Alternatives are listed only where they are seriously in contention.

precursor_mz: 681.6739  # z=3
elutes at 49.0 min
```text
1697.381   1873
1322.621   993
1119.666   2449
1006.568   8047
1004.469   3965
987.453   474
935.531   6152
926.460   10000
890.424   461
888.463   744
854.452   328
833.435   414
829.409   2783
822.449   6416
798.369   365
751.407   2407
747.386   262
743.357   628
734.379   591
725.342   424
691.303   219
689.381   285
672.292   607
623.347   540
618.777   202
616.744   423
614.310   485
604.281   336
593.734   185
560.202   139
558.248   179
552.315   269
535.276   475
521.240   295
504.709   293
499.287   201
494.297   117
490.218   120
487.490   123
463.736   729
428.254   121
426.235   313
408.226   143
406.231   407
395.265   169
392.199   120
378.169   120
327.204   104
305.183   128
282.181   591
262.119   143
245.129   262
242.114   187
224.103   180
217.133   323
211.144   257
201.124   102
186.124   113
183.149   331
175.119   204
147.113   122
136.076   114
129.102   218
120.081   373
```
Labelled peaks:
147.113: y1 +K
305.183: y3 +SA
406.231: y4 +T
535.276: y5 +E
829.409: y7 +FF
926.460: y8 +P
463.736: y8++
186.124: b2 +GK
428.254: b4 +EL
499.287: b5 +A
614.310: b6 +D
743.357: b7 +E
890.424: b8 +F
1004.469: b9 +N
129.102: y1-H2O
201.124: y2-NH3
725.342: b7-H2O
378.169: int(FET)
392.199: int(PFF)
521.240: int(PFFE)
120.081: imm(F)
Call: GKELADEFNIPFFETSAK [very strong, 99%]
Calculated monoisotopic mass: 2041.9997 Da
Error: +0.1 ppm
Cleavages seen: 13 of 17
Residues the ladder does not order: G1-K2, E3-L4, S16-A17

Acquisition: The sample comes from Polytomella sp. SAG 198.80. Experimental condition: strain: SAG 198.80; material: cells; medium: HBP medium with butyrate (1 gC/L); time: exponential growth phase. The peptides result from digestion with trypsin. The mass spectrometer used for acquisition was Q Exactive HF.